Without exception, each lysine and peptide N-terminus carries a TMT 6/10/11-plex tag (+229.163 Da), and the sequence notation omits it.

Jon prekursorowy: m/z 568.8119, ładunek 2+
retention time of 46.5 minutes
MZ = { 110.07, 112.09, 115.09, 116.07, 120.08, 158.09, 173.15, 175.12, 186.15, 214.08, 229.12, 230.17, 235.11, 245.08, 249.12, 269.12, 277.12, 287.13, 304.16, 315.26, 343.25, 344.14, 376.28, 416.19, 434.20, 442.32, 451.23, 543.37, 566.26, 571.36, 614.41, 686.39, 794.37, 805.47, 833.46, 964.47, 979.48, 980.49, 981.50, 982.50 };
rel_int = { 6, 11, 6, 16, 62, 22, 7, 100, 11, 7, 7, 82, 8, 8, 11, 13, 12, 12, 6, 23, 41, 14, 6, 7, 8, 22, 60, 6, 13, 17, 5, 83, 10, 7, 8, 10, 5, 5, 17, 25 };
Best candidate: LVEDFER
Probability correct: 0.99
Precursor mass error: +1.4 ppm | Intensity explained: 81% | Cleavages seen: 6 of 6 | Source protein: Uncharacterized protein (KIW84_032929, A0A9D4XYV0) | Taxon: Pisum sativum | Residues the ladder does not order: none
Annotated peaks: y1 at 175.12 | b4 at 686.39 | cleaved tag at 230.17 | Imm-F at 120.08 | y3 at 451.23 | b1 at 343.25 | a1 at 315.26 | b2 at 442.32 | y1-NH3 at 158.09 | b3 at 571.36 | int(VED) at 344.14 | y4 at 566.26 | y2-NH3 at 287.13 | int(FE) at 277.12 | Imm-R-NH3 at 112.09 | int(FE-CO) at 249.12 | y6 at 794.37 | b5 at 833.46 | int(ED) at 245.08 | y3-NH3 at 434.20 | a5 at 805.47 | int(VE) at 229.12 | y2 at 304.16 | a3 at 543.37

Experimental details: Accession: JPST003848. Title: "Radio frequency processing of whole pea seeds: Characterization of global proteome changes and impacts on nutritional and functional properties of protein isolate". The material is from Lathyrus oleraceus subsp. oleraceus. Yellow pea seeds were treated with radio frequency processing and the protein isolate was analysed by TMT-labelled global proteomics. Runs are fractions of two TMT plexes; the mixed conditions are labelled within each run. Conditions of this sample: material: seed protein isolate. Peptides were generated by digestion with trypsin. Instrument: Q Exactive, HCD.